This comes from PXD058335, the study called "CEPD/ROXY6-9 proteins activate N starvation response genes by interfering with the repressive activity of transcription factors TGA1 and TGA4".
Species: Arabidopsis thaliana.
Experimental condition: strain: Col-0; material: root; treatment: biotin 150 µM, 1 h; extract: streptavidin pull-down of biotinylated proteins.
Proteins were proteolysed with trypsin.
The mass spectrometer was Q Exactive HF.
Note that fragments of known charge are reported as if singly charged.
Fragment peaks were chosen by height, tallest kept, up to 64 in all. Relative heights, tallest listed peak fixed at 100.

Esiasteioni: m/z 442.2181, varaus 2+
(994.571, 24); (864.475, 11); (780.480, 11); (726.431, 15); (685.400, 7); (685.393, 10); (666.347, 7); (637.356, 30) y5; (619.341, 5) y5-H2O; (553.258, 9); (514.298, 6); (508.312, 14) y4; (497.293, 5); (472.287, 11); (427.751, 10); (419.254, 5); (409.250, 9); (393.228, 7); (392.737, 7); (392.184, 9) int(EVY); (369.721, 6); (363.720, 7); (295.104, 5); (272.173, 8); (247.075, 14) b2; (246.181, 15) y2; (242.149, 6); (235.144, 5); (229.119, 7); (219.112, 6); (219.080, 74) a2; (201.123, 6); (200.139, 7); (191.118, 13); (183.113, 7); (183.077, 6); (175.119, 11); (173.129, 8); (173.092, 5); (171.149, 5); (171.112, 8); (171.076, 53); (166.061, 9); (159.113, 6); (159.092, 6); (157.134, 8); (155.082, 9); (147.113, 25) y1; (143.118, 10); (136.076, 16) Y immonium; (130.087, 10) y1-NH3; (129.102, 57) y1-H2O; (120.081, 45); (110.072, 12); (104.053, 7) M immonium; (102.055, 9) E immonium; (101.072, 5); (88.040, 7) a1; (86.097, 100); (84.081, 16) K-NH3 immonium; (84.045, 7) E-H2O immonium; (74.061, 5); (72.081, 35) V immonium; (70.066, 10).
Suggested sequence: DMEVYVK
Assignment confidence: 0.99
Mods: none
Calculated mass: 882.4157 Da
Precursor mass error: +6.7 ppm
Share of listed intensity explained: 39%
Precursor neutral mass: 882.422 Da
Stretches of unproven order: D1-M2, V4-Y5